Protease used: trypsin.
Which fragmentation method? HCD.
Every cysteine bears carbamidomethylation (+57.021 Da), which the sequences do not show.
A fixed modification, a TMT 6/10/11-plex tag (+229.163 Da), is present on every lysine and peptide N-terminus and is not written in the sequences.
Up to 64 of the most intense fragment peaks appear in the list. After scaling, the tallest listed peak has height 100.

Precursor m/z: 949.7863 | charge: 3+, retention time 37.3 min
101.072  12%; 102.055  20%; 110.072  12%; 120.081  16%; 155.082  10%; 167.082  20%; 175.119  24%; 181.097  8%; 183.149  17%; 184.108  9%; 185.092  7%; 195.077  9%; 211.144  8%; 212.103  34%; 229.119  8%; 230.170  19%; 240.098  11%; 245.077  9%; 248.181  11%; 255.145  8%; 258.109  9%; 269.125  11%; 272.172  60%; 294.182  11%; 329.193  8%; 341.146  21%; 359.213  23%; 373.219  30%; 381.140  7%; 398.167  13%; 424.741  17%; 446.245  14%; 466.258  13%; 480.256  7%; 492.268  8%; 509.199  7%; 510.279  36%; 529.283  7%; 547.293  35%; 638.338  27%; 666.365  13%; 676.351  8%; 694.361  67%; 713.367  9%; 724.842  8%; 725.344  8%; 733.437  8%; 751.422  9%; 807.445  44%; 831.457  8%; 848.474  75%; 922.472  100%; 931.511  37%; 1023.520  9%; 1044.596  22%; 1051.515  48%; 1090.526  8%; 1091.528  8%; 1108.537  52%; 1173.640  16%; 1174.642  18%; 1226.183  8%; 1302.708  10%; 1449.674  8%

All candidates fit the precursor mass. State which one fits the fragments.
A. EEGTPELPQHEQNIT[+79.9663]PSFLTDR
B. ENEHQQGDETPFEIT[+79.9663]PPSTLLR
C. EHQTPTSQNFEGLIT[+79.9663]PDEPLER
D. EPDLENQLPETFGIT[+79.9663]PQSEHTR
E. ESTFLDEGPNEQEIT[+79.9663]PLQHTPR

E, ESTFLDEGPNEQEIT[+79.9663]PLQHTPR.

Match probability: 0.99
Explained peaks:
ion	m/z
immonium Q	101.072
immonium E	102.055
immonium H	110.072
immonium F	120.081
GP internal	155.082
y1	175.119
PL-CO internal	183.149
PN-CO internal	184.108
PL internal	211.144
PN internal	212.103
LD internal	229.119
cleaved tag	230.170
EQ-H2O internal	240.098
DE internal	245.077
y2-NH3	255.145
EQ internal	258.109
GPN internal	269.125
y2	272.172
PNE internal	341.146
b1	359.213
y3	373.219
EGPN internal	398.167
y7++	424.741
b2	446.245
y8-H3PO4++	466.258
LQHT internal	480.256
y4-H2O	492.268
y4	510.279
b3-H2O	529.283
b3	547.293
y5	638.338
a4	666.365
b4-H2O	676.351
b4	694.361
y6	751.422
b5	807.445
y7	848.474
b6	922.472
y8-H3PO4	931.511
a7	1023.520
y9-H3PO4	1044.596
b7	1051.515
b8-H2O	1090.526
b8-H2O isotope	1091.528
b8	1108.537
y10-H3PO4	1173.640
y10-H3PO4 isotope	1174.642